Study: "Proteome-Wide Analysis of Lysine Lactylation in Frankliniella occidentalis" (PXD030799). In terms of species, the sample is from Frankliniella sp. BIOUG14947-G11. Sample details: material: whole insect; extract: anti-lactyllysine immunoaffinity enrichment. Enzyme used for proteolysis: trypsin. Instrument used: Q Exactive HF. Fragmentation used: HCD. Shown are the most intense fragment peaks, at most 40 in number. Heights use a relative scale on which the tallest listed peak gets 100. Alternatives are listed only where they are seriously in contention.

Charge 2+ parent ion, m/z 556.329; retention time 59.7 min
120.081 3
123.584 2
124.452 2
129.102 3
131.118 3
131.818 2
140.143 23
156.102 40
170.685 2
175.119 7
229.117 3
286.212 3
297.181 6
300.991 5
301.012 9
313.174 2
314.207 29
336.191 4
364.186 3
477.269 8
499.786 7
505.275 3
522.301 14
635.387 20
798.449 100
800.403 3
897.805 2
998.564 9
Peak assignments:
  175.12 y1+ +R
  522.30 y4+ +SFL
  635.39 y5+ +L
  798.45 y6+ +Y
  998.56 y7+ +K[Lactyl]
  499.79 y7++
  314.21 b2+ +LK[Lactyl]
  477.27 b3+ +Y
  505.28 y4-NH3+
  297.18 b2-NH3+
  286.21 a2+
  336.19 K[Lactyl]Y-CO internal
  364.19 K[Lactyl]Y internal
  120.08 imm. F
Likeliest peptide: LK[Lactyl]YLSFLR
Estimated probability: 0.90
Competing matches: n/a
Calculated monoisotopic mass: 1110.6437 Da
Matched intensity: 68%
Bonds covered: 5 of 7
Observed mass: 1110.643 Da
Residues the ladder does not order: S5-L7